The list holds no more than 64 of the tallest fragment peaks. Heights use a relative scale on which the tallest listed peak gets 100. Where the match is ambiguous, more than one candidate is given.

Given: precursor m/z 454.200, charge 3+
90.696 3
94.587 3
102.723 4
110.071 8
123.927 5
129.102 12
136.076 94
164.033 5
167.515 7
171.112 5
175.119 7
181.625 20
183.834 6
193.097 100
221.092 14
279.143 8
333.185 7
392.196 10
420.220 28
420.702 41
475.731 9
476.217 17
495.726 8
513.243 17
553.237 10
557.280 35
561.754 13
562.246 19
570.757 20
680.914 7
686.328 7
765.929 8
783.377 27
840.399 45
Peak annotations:
175.119,y1+ +R
333.185,y3+ +SA
420.220,y4+ +S
557.280,y5+ +H
279.143,y5++
686.328,y6+ +E
783.377,y7+ +P
392.196,y7++
840.399,y8+ +G
420.702,y8++
513.243,y10++ +GQ
570.757,y11++ +D
221.092,b2+ +GY
475.731,y9-H2O++
476.217,y9-NH3++
561.754,y11-H2O++
562.246,y11-NH3++
193.097,a2+
110.071,imm. H
136.076,imm. Y
Ranked matches:
#1 GYDGQGPEHSSAR [high]
Mods: none
Elemental formula: C55H81N19O22
Calculated mass: 1359.5804 Da
Share of listed intensity explained: 84%
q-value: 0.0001
Precursor neutral mass: 1359.578 Da
Cleavage: one end was not made by the enzyme

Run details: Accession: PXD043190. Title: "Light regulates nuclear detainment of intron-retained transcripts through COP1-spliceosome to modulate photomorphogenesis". Origin (species): Arabidopsis thaliana. Recorded for this sample: genotype: DCS1 overexpression (YFP tag); treatment: immunoprecipitation bait DCS1 (YFP tag). The digesting enzyme was trypsin. Mass spectrometer: Orbitrap Fusion. Fragmentation method: HCD.